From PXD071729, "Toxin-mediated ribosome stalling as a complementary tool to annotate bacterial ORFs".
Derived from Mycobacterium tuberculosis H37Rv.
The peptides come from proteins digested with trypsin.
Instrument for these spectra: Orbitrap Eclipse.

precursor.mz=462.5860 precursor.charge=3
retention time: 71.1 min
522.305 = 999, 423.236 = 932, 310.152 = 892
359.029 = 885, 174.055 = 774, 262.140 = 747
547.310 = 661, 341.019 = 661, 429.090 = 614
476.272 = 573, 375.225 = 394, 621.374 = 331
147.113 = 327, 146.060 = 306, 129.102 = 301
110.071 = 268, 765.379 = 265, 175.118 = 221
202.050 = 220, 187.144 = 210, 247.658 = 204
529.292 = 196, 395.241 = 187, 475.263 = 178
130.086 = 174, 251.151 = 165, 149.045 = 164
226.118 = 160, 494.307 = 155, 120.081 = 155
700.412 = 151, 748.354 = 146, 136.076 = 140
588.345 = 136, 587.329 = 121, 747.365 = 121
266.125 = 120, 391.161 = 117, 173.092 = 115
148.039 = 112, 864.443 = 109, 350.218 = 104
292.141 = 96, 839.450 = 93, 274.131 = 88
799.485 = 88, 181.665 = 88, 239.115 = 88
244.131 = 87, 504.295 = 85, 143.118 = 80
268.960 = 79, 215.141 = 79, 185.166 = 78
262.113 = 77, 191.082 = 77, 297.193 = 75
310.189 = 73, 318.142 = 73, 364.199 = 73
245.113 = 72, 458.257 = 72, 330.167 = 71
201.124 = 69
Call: ATHIVVW(diox)ATLDK
Conf.: fairly confident, 90%
Lower-ranked matches: n/a
Molecular formula: C63H100N16O19
Calculated mass: 1384.7351 Da
Matched intensity: 58%
Bonds covered: 10 of 11
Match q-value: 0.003
Protein: Probable acyl-CoA dehydrogenase FadE23 (fadE23, P95186)
Location: 171-182
Marked peaks: 110.071 Imm-H, 129.102 y(1)-18, 130.086 y(1)-17, 147.113 y(1), 173.092 b(2), 187.144 internal TL-28, 215.141 internal TL, 239.115 internal TH, 244.131 y(2)-18, 245.113 y(2)-17, 251.151 internal HI, 262.140 y(2), 292.141 b(3)-18, 310.152 b(3), 330.167 internal TLD, 350.218 internal HIV, 375.225 y(3), 391.161 internal W(diox)AT, 395.241 a(4), 423.236 b(4), 458.257 y(4)-18, 476.272 y(4), 494.307 a(5), 504.295 b(5)-18, 522.305 b(5), 547.310 y(5), 621.374 b(6), 747.365 y(6)-18, 748.354 y(6)-17, 765.379 y(6), 839.450 b(7), 864.443 y(7)